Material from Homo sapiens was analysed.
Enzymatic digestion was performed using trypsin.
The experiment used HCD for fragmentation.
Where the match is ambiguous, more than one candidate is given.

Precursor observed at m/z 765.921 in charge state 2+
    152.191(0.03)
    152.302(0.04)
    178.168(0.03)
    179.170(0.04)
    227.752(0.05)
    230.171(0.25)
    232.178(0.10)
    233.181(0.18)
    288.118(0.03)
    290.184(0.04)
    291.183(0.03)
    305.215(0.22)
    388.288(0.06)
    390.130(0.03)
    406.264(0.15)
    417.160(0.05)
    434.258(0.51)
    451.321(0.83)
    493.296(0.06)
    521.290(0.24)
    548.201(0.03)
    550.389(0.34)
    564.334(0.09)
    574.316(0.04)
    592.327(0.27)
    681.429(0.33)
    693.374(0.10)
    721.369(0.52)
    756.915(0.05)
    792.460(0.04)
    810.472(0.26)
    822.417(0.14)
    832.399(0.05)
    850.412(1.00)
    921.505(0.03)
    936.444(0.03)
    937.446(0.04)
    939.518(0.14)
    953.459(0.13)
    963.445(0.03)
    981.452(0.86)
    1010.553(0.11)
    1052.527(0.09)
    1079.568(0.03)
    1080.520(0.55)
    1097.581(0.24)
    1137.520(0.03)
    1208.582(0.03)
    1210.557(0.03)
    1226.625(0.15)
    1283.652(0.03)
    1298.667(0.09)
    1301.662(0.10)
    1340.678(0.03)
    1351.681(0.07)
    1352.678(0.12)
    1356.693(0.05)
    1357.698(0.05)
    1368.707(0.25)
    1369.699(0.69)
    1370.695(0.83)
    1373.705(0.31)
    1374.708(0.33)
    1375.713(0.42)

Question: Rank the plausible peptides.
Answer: [TMTpro]-ESAEEMVK[TMTpro]
P(correct): 0.99
Lower-ranked matches: nothing close

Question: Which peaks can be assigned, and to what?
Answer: 451.321 y1 | 550.389 y2 | 681.429 y3 | 810.472 y4 | 939.518 y5 | 1010.553 y6 | 1097.581 y7 | 434.258 b1 | 521.290 b2 | 592.327 b3 | 721.369 b4 | 850.412 b5 | 981.452 b6 | 1080.520 b7 | 792.460 y4-H2O | 921.505 y5-H2O | 1079.568 y7-H2O | 574.316 b3-H2O | 832.399 b5-H2O | 963.445 b6-H2O | 406.264 a1 | 493.296 a2 | 564.334 a3 | 693.374 a4 | 822.417 a5 | 953.459 a6 | 1052.527 a7 | 756.915 precursor-H2O^2+ | 288.118 internal-SAE | 390.130 internal-EEM | 417.160 internal-SAEE | 305.215 cleaved tag

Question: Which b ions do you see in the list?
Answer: b1, b2, b3, b4, b5, b6 and b7.

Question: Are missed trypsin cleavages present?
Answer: Count: 0.

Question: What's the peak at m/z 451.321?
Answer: The ion y1 accounts for m/z 451.321: the last residue (K), charge 1+.

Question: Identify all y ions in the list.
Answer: y1, y2, y3, y4, y5, y6 and y7.